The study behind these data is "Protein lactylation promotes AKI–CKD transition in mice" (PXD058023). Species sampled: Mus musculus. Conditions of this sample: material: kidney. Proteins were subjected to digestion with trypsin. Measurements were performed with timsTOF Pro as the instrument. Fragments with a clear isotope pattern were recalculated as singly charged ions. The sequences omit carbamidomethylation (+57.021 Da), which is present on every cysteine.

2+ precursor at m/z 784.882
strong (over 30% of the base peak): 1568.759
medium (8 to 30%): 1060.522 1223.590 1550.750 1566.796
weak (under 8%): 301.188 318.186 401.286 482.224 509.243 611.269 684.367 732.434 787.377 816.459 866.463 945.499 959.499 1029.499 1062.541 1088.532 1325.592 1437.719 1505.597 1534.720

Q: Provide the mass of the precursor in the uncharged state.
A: Applying (m/z − 1.00728) × 2 yields 1567.749 Da.

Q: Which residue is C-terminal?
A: That is arginine (R).

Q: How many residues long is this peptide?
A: Number of residues: 12.

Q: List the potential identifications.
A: MK(hib)YDESDNVLIR
Certainty: highly likely, 90%
Other contenders: nothing close

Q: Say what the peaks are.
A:
a2: 318.186
y3: 401.286
b3: 509.243
y7: 816.459
y8: 945.499
y9: 1060.522
y10: 1223.590
y11: 1437.719
precursor: 1568.759

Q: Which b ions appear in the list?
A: b3.